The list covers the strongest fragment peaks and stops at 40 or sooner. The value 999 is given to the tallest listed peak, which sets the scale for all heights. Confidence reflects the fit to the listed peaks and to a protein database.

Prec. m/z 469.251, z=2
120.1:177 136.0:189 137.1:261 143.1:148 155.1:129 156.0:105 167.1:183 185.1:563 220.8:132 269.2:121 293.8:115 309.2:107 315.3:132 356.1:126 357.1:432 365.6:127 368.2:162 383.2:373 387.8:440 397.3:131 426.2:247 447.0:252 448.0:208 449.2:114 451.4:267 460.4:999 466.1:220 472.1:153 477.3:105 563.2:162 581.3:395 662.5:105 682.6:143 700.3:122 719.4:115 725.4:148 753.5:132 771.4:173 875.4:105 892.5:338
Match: R[Label:13C(6)15N(4)]ALDDTAR[Label:13C(6)15N(4)]
ID confidence: confident, 99%
Modifications: a heavy SILAC label on R1 and a heavy SILAC label on R8 | Monoisotopic mass: 936.4892 Da | Explained intensity: 41% | Backbone bonds with an ion: 5 of 7 | Observed mass: 936.487 Da | Residues whose order the peaks leave open: L3-D4, T6-A7
Peak annotations:
120.1 177 unassigned
136.0 189 unassigned
137.1 261 unassigned
143.1 148 unassigned
155.1 129 unassigned
156.0 105 unassigned
167.1 183 y1-H2O
185.1 563 y1
220.8 132 unassigned
269.2 121 unassigned
293.8 115 unassigned
309.2 107 unassigned
315.3 132 unassigned
356.1 126 unassigned
357.1 432 y3
365.6 127 unassigned
368.2 162 unassigned
383.2 373 unassigned
387.8 440 unassigned
397.3 131 unassigned
426.2 247 unassigned
447.0 252 unassigned
448.0 208 unassigned
449.2 114 unassigned
451.4 267 unassigned
460.4 999 prec-H2O^2
466.1 220 b4
472.1 153 y4
477.3 105 unassigned
563.2 162 b5-H2O
581.3 395 b5
662.5 105 unassigned
682.6 143 unassigned
700.3 122 y6
719.4 115 unassigned
725.4 148 unassigned
753.5 132 b7
771.4 173 y7
875.4 105 unassigned
892.5 338 unassigned

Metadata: Species sampled: Homo sapiens. The sample: strain: HEK293 Flp-In T-REx; material: whole cell lysate; medium: SILAC DMEM high glucose with 10% dialyzed FBS; time: 72 h after siRNA transfection; silac mix: TRABD siRNA versus non-targeting siRNA. Protein digestion was performed with trypsin. Tandem mass spectra were obtained on Orbitrap Ascend by means of HCD fragmentation. Expect fragment mass errors of up to 0.5 m/z.